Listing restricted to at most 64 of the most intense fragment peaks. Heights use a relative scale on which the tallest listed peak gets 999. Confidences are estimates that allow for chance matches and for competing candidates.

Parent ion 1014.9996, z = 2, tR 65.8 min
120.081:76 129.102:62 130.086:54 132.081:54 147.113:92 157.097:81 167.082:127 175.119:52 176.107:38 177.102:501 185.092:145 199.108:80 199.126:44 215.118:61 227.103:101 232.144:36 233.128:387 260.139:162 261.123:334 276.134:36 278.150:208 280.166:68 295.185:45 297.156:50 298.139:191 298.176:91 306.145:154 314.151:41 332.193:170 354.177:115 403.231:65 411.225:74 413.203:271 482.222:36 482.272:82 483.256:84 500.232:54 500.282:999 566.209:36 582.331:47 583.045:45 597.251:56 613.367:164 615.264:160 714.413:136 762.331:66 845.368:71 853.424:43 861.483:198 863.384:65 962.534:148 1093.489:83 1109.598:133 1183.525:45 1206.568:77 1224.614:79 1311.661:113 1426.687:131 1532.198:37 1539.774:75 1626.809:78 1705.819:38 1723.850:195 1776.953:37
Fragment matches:
147.113	y1 +K
332.193	y3 +GQ
403.231	y4 +A
500.282	y5 +P
613.367	y6 +L
714.413	y7 +T
861.483	y8 +F
962.534	y9 +T
1109.598	y10 +F
1224.614	y11 +D
1311.661	y12 +S
1426.687	y13 +D
1539.774	y14 +L
1626.809	y15 +S
1723.850	y16 +P
306.145	b3 +GFT
129.102	y1-H2O
130.086	y1-NH3
483.256	y5-NH3
853.424	y16-H2O++
177.102	a2
278.150	a3
157.097	int(PS-CO)
167.082	int(PS-H2O)
185.092	int(PS)
199.108	int(TP)
280.166	int(PSL-H2O)
298.176	int(PSL)
354.177	int(PAGQ)
413.203	int(PSLD)
500.232	int(PSLDS)
615.264	int(PSLDSD)
120.081	imm. F
Matches:
1. GFTPSLDSDFTFTLPAGQK [99%]
Precursor mass error: +0.3 ppm
Intensity explained: 67%
Backbone bonds with an ion: 15 of 18
Source protein: Transmembrane emp24 domain-containing protein 5 (TMED5, Q9Y3A6)
Residues the ladder does not order: G1-T3, G17-Q18

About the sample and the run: The sample derives from Homo sapiens. Fragmentation was done with HCD.